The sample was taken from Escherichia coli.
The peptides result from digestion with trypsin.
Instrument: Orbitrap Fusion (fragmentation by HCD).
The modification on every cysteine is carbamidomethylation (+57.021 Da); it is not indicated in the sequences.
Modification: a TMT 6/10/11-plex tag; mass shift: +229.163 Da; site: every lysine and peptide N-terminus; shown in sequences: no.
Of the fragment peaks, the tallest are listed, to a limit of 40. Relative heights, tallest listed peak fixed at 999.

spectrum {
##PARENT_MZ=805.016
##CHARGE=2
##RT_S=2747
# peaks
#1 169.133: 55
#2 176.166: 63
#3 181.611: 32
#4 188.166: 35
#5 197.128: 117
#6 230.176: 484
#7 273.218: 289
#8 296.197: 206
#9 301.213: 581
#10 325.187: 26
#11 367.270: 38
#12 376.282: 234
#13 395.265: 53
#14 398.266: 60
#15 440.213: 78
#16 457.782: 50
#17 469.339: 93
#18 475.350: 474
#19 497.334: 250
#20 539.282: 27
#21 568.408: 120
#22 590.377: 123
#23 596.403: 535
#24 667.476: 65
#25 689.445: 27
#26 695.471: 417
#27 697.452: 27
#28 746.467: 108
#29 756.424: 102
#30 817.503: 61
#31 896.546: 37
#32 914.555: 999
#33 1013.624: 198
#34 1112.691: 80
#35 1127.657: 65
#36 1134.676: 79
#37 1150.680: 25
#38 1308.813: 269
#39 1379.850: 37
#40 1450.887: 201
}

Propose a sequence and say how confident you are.
1. APVVVPAGVDVK	confident, 99%

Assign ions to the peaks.
169.133	PV-CO internal
197.128	PV internal
273.218	a1
296.197	PVV internal
301.213	b1
376.282	y1
398.266	b2
457.782	y7++
469.339	a3
475.350	y2
497.334	b3
568.408	a4
590.377	y3
596.403	b4
667.476	a5
689.445	y4
695.471	b5
746.467	y5
817.503	y6
896.546	y7-H2O
914.555	y7
1013.624	y8
1112.691	y9
1134.676	b10
1308.813	y11